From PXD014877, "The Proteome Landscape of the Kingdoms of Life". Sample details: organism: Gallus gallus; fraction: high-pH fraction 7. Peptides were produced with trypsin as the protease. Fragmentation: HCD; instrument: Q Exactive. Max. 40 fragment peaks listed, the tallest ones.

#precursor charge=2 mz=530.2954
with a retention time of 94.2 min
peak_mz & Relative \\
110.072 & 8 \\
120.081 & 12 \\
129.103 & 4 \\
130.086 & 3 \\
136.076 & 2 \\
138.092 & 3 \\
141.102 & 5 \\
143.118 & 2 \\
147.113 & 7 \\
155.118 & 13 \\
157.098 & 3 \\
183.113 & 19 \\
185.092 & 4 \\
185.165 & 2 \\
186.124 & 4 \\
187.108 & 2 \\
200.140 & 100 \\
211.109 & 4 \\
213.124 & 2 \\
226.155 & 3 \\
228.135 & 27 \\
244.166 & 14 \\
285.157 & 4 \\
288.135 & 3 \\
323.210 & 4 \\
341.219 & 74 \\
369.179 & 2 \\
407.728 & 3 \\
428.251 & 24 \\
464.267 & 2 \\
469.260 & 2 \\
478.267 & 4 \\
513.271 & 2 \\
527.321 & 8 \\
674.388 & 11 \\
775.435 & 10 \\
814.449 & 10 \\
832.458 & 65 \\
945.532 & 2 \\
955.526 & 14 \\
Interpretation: NLGTFVSPPK (0.99)
Mods: none
Formula: C49H78N12O14
Calculated mass: 1058.5760 Da
Bond coverage: 8 of 9
Order not fixed by the main ion series: N1-L2
Interpreted peaks:
200.140,a2
341.219,y3
832.458,y8
228.135,b2
428.251,y4
244.166,y2
120.081,imm F
674.388,y6
775.435,y7
814.449,y8-H2O
527.321,y5
147.113,y1
323.210,y3-H2O
211.109,b2-NH3
129.103,y1-H2O
185.092,internal-SP
285.157,b3
407.728,y8-H2O^2
130.086,y1-NH3
226.155,y2-H2O
157.098,internal-SP-CO
464.267,y9-H2O^2
187.108,internal-VS
369.179,b4-NH3